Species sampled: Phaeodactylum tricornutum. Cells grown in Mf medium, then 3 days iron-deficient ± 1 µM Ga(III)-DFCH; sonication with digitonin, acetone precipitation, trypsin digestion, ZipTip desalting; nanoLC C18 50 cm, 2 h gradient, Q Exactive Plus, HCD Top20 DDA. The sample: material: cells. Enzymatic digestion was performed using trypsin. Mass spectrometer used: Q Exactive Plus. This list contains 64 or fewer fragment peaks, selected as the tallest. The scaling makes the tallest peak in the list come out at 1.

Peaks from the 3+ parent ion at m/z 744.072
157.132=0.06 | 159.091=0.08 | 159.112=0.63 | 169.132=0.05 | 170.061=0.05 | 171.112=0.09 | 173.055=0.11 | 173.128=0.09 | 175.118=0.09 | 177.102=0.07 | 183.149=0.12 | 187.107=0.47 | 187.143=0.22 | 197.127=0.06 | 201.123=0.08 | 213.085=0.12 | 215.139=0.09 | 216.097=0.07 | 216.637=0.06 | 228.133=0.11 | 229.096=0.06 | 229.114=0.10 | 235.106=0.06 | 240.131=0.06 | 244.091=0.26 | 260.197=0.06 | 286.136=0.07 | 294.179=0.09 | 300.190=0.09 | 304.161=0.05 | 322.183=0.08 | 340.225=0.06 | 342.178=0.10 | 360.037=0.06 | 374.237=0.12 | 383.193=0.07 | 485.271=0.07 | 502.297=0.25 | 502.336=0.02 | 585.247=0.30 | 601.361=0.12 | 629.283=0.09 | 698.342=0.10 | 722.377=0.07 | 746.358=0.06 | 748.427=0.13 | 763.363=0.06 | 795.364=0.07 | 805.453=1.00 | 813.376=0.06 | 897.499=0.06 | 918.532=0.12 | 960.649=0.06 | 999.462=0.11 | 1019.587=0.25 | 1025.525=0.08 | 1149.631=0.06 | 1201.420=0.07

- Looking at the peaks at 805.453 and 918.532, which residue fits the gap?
  Observed difference: 113.079. Matching residue: leucine or isoleucine (L/I). Residue mass: 113.084.

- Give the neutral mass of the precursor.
  It is 2229.194 Da, since (m/z − 1.00728) × 3 gives that value.

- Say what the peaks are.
  - 260.197: y2
- 374.237: y3
- 502.297: y4
- 601.361: y5
- 748.427: y6
- 805.453: y7
- 918.532: y8
- 1019.587: y9
- 187.107: b2
- 300.190: b3
- 999.462: b10
- 485.271: y4-NH3
- 722.377: b7-H2O
- 159.112: a2
- 171.112: int(LG)
- 173.128: int(VT-CO)
- 187.143: int(TL-CO)
- 197.127: int(TL-H2O)
- 201.123: int(VT)
- 213.085: int(DP)
- 215.139: int(TL)
- 228.133: int(VQ)
- 286.136: int(DLG)
- 304.161: int(GFV)
- 342.178: int(VQN)
- 383.193: int(PDLG)
- 585.247: int(PDLGSD)

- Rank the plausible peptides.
  * SVIDPDLGSDIVTLGFVQNLK	secure, 99%

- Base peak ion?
  m/z 805.453 is y7: the last 7 residues (GFVQNLK), charge 1+.

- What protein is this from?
  MIP18 family-like domain-containing protein (PTTT1_LOCUS44108, A0A8J9X772), residues 8 to 28.

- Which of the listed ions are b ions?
  b2, b3 and b10.

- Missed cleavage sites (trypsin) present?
  No missed cleavages.